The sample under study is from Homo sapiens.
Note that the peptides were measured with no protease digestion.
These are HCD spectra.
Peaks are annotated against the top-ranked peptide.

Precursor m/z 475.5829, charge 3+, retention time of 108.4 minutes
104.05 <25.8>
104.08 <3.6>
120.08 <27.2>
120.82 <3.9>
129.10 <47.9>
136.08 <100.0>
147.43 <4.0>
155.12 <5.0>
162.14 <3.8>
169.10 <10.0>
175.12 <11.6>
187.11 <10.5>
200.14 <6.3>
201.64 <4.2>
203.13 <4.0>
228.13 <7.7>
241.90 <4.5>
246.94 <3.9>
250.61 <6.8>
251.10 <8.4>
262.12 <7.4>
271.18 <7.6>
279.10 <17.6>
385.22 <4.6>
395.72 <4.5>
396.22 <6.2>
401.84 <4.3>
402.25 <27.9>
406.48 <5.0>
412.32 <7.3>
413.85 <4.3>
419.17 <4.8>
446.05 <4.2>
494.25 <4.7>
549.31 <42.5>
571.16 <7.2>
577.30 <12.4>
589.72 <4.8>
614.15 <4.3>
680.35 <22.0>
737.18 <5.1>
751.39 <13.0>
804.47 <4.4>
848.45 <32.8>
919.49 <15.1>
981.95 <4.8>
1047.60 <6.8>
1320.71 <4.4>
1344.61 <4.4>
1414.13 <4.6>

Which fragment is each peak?
104.05 Imm-M | 120.08 Imm-F | 136.08 Imm-Y | 169.10 internal AP | 175.12 y1 | 200.14 internal KA | 228.13 internal NI | 251.10 a2 | 262.12 internal FN | 271.18 y2-NH3 | 279.10 b2 | 385.22 y3-NH3 | 402.25 y3 | 549.31 y4 | 577.30 b5 | 680.35 y5 | 751.39 y6 | 848.45 y7 | 919.49 y8

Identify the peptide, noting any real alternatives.
YDVKAPAMFNIR
Match confidence: 99%
Next best: none found

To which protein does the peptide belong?
Small ribosomal subunit protein eS1 (RPS3A, P61247), residues 31 to 42.

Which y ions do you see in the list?
y1, y3, y4, y5, y6, y7 and y8.